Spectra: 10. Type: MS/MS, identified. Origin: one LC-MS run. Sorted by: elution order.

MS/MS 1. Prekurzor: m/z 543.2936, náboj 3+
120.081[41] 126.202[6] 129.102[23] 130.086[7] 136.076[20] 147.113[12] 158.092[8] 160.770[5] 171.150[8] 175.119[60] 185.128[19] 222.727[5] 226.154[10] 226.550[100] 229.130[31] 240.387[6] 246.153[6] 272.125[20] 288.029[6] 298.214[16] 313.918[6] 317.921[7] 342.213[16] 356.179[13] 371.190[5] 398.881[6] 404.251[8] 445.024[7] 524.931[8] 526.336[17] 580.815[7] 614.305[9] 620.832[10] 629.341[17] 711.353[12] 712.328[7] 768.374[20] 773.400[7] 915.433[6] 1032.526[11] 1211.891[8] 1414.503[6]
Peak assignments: 147.113 is y1+ | 404.251 is y4+ | 1032.526 is y10+ | 580.815 is y11++ | 629.341 is y12++ | 272.125 is b3+ | 371.190 is b4+ | 711.353 is b7+ | 129.102 is y1-H2O+ | 130.086 is y1-NH3+ | 620.832 is y12-NH3++
Top hit: GDVVPKDTQNAVGTVK [90%]
Error: +0.8 ppm | Share of listed intensity explained: 21% | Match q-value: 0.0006 | From protein: Tubulin alpha chain (FOMPIDRAFT_1022222, S8FZN2)

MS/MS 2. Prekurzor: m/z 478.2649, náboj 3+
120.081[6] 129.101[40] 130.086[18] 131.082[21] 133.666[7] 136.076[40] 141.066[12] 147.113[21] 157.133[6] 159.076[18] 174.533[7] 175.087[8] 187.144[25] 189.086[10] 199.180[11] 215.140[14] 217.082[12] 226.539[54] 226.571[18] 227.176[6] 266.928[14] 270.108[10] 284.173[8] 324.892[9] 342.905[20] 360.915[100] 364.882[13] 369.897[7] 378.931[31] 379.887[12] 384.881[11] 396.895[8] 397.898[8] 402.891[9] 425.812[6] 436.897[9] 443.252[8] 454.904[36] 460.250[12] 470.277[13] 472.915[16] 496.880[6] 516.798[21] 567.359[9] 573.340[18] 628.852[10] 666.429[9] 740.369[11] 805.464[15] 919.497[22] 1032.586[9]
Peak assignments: 147.113 is y1+ | 805.464 is y6+ | 919.497 is y7+ | 460.250 is y7++ | 1032.586 is y8+ | 516.798 is y8++ | 573.340 is y9++ | 159.076 is b2+ | 129.101 is y1-H2O+ | 130.086 is y1-NH3+ | 628.852 is y10-H2O++ | 141.066 is b2-H2O+ | 270.108 is b3-H2O+ | 131.082 is a2+ | 443.252 is int(SELL)
Top hit: ASELLNTDKWKK [99%]
Error: +0.5 ppm | Share of listed intensity explained: 30% | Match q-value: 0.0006 | From protein: Aldehyde dehydrogenase domain-containing protein (FOMPIDRAFT_1131822, S8DT42)

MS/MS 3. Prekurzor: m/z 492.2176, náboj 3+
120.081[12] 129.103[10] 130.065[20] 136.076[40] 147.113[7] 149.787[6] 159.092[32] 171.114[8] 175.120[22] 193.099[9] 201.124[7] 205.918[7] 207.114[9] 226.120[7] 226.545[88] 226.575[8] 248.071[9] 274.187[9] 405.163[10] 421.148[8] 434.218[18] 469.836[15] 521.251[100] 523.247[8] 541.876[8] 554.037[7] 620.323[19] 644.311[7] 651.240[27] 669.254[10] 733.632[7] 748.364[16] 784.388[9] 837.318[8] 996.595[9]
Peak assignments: 175.120 is y1+ | 274.187 is y2+ | 434.218 is y3+ | 521.251 is y4+ | 620.323 is y5+ | 669.254 is b6+ | 421.148 is b4-H2O+ | 651.240 is b6-H2O+ | 837.318 is b7-H2O+ | 248.071 is int(SC(cam)) | 159.092 is imm W
Top hit: EDGHTEWVSC(cam)VR [99%]
Error: +0.2 ppm | Share of listed intensity explained: 44% | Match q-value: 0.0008

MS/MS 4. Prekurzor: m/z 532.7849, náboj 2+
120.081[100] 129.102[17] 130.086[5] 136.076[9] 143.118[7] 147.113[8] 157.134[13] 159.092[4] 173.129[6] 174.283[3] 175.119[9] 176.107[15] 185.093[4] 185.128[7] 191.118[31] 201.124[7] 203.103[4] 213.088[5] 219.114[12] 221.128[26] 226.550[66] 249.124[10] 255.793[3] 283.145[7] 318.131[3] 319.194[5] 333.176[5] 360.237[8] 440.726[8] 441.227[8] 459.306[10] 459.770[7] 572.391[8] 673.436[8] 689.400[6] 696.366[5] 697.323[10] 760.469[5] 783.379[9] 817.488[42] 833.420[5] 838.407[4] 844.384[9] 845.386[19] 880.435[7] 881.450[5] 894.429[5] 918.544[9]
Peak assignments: 147.113 is y1+ | 319.194 is y3+ | 696.366 is y6+ | 783.379 is y7+ | 880.435 is y8+ | 440.726 is y8++ | 185.128 is b2+ | 129.102 is y1-H2O+ | 130.086 is y1-NH3+ | 201.124 is y2-NH3+ | 157.134 is a2+ | 318.131 is int(STE) | 120.081 is imm F | 441.227 is y8++ 13C
Top hit: ALPSTEFTAK [99%]
Error: +0.3 ppm | Share of listed intensity explained: 34% | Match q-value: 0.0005

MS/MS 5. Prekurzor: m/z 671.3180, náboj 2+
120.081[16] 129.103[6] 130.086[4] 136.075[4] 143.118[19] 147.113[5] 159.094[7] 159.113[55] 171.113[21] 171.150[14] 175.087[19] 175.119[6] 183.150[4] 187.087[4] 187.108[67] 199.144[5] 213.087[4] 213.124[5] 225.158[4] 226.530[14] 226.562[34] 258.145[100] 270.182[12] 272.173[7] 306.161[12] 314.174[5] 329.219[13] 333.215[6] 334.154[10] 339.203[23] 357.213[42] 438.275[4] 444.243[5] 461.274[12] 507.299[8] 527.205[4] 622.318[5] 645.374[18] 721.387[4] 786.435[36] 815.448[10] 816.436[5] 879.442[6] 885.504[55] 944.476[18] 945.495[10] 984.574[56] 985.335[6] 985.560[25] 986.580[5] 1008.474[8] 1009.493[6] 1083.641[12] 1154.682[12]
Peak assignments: 175.119 is y1+ | 272.173 is y2+ | 645.374 is y5+ | 879.442 is y7+ | 1008.474 is y8+ | 334.154 is b2+ | 815.448 is y7-CH4SO+ | 306.161 is a2+ | 120.081 is imm F | 136.075 is imm Y | 159.094 is imm W
Top hit: FWESM(ox)PIYPR [90%]
Error: -0.7 ppm | Share of listed intensity explained: 12% | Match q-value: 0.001 | From protein: phosphatidylserine decarboxylase (FOMPIDRAFT_140862, S8F1Y4)
Probably mixed in: SVAVVVDPIQSVK/2 at m/z 670.89, with 147.113 is y1+ | 187.108 is b2+ | 258.145 is b3+ | 333.215 is y3+ | 357.213 is b4+ | 461.274 is y4+ | 786.435 is y7+ | 885.504 is y8+ | 984.574 is y9+ | 1083.641 is y10+ | 1154.682 is y11+

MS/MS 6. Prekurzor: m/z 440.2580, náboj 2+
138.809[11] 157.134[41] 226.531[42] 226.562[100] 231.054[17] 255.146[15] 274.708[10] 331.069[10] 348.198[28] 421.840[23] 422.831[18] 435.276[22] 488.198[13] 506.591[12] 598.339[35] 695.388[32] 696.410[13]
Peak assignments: 435.276 is y3+ | 598.339 is y4+ | 695.388 is y5+ | 348.198 is y5++ | 157.134 is a2+
Top hit: ALPYFLR [95%]
Error: +0.0 ppm | Share of listed intensity explained: 36% | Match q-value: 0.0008

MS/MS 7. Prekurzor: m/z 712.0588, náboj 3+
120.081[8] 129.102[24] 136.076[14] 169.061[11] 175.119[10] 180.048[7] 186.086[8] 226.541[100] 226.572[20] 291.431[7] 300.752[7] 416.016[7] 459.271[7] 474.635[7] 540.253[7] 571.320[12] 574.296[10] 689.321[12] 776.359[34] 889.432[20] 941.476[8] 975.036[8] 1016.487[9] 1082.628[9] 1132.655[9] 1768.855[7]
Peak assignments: 175.119 is y1+ | 459.271 is y4+ | 574.296 is y5+ | 689.321 is y6+ | 776.359 is y7+ | 889.432 is y8+ | 975.036 is y18++ | 186.086 is b2+ | 1132.655 is b11+ | 169.061 is b2-NH3+
Top hit: GQPSRPLPTVVLLSDDVANR [90%]
Error: +0.2 ppm | Share of listed intensity explained: 34% | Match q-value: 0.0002 | From protein: Ribosomal RNA-processing protein 44 (FOMPIDRAFT_1123315, S8FNU5)

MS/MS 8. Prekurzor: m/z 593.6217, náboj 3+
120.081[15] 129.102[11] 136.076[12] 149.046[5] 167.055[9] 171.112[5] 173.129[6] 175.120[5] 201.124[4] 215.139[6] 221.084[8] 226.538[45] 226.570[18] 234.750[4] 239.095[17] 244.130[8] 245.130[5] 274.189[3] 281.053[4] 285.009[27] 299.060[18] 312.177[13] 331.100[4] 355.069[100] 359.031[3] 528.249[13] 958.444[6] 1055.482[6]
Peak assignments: 175.120 is y1+ | 312.177 is y2+ | 528.249 is y4+ | 958.444 is y8+ | 1055.482 is y9+ | 244.130 is b3+ | 120.081 is imm F | 136.076 is imm Y
Top hit: SGVAVYFPPEFGTDHR [90%]
Error: +0.5 ppm | Share of listed intensity explained: 21% | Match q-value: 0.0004

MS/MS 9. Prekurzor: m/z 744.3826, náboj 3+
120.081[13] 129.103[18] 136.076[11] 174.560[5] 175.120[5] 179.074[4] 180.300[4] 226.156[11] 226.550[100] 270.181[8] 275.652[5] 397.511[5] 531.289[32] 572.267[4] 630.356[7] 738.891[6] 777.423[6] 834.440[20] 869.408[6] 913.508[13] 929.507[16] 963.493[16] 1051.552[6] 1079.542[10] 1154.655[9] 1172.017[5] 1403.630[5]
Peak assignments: 175.120 is y1+ | 531.289 is y5+ | 630.356 is y6+ | 777.423 is y7+ | 834.440 is y8+ | 963.493 is y9+ | 1051.552 is y20++ | 120.081 is imm F | 136.076 is imm Y
Top hit: EKFAGGLYTTTVEGFVPTTGR [90%]
Error: -0.5 ppm | Share of listed intensity explained: 33% | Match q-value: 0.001

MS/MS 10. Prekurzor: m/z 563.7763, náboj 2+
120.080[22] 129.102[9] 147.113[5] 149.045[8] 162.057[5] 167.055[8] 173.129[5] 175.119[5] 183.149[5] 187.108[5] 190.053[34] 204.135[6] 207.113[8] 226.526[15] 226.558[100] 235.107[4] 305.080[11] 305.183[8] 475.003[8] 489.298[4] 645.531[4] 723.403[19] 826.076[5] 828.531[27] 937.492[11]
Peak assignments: 147.113 is y1+ | 204.135 is y2+ | 305.183 is y3+ | 489.298 is y5+ | 723.403 is y7+ | 937.492 is y9+ | 190.053 is b1+ | 305.080 is b2+ | 129.102 is y1-H2O+ | 187.108 is y2-NH3+ | 162.057 is a1+ | 120.080 is imm F
Top hit: (ac)-M(ox)DVSFALTGK [99%]
Error: +0.4 ppm | Share of listed intensity explained: 41% | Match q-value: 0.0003 | From protein: Proteasome subunit beta (FOMPIDRAFT_150898, S8FPX2)

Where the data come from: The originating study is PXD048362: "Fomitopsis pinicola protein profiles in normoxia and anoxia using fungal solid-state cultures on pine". Sample organism: Fomitopsis pinicola. Cleavage enzyme: trypsin. Mass spectrometer used: Orbitrap Exploris 480.